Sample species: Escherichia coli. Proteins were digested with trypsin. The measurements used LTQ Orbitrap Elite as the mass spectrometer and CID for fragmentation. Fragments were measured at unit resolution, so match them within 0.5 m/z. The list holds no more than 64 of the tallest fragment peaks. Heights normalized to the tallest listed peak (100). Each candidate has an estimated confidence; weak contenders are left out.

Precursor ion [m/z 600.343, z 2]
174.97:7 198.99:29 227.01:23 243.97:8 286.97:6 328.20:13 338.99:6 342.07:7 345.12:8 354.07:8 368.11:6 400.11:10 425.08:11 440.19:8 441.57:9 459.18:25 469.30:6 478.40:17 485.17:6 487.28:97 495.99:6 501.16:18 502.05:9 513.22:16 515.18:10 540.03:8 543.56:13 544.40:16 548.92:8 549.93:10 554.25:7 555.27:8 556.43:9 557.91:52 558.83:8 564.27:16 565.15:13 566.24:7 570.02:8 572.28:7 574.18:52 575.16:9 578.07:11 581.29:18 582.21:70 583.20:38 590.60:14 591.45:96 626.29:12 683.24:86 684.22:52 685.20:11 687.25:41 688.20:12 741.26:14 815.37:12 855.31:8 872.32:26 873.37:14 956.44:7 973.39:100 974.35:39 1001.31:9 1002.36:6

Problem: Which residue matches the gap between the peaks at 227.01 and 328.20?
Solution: The interval measures 101.19 and matches threonine (T), residue mass 101.05.

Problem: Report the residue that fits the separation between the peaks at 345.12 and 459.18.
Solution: Peak-to-peak difference 114.06; matches asparagine (N), residue mass 114.04.

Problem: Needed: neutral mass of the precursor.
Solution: 1198.671 Da, calculated as (m/z − 1.00728) × 2.

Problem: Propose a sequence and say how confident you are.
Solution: LITGQLDNGLR
Confidence: 99%

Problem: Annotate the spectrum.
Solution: 174.97: y1, 345.12: y3, 459.18: y4, 574.18: y5, 687.25: y6, 815.37: y7, 872.32: y8, 973.39: y9, 487.28: y9²⁺, 227.01: b2, 328.20: b3, 513.22: b5, 626.29: b6, 741.26: b7, 956.44: y9-NH3, 368.11: b4-NH3, 198.99: a2, 485.17: a5, 591.45: precursor-H2O²⁺, 575.16: y5 iso1, 688.20: y6 iso1, 873.37: y8 iso1, 974.35: y9 iso1

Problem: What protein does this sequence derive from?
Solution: Probable zinc protease PqqL (pqqL, P31828), residues 35 to 45.

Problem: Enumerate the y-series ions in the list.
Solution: y1, y3, y4, y5, y6, y7, y8 and y9.

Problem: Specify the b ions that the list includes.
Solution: b2, b3, b5, b6 and b7.

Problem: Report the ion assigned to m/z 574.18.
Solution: Ion y5 is the peak at m/z 574.18: the last 5 residues (DNGLR), charge 1+.